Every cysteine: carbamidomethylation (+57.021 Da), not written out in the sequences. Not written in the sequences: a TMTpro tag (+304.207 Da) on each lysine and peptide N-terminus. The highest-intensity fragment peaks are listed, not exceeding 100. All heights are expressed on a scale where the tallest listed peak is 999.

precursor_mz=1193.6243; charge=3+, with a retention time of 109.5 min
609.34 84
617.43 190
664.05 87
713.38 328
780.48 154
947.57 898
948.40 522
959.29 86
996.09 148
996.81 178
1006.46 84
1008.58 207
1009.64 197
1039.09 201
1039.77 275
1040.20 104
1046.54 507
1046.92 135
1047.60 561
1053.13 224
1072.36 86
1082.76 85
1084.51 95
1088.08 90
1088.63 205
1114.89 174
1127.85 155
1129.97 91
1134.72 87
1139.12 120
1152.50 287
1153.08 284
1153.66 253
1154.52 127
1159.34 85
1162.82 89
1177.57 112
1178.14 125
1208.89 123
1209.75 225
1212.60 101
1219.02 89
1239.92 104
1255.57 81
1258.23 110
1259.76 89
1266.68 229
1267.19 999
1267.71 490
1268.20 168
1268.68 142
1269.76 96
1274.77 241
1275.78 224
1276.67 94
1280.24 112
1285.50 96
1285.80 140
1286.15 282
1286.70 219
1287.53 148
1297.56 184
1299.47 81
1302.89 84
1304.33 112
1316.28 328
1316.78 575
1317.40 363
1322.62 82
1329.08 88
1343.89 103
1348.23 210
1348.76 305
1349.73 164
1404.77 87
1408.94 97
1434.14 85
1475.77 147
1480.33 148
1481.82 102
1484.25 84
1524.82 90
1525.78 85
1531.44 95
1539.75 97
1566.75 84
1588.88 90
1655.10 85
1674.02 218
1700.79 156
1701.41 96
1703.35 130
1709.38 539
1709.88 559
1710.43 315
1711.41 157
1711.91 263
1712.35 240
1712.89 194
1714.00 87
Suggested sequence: AQLYIDCEKMEN[Deamidated]AELDVPIQSVFTR
Confidence: doubtful, 25%
Other contenders: AQLYIDCEKMENAELDVPIQ[Deamidated]SVFTR [doubtful, 20%]; something unlisted [tentative, 55%]
Assignments (first sequence): {"y5": 609.34, "b3": 617.43, "b4": 780.48, "y8": 947.57, "y8 iso1": 948.40, "b6": 1008.58, "y9": 1046.54, "b12²⁺": 1053.13, "b13²⁺": 1088.63, "b14²⁺": 1153.08, "b15²⁺": 1209.75, "b16²⁺": 1267.19, "y11": 1274.77, "y11 iso1": 1275.78, "y19²⁺": 1286.15, "b8": 1297.56, "b17²⁺": 1316.78, "y20²⁺": 1343.89, "y22²⁺": 1481.82}

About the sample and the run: Biological source: Macaca mulatta. Recorded for this sample: run type: fraction series; material: seminal fluid; mixed conditions: pre-THC, moderate THC, heavy THC and post-discontinuation samples plus pooled reference. The protein sample was treated with trypsin for digestion. The instrument was Orbitrap Fusion. Expect fragment mass errors of up to 0.5 m/z.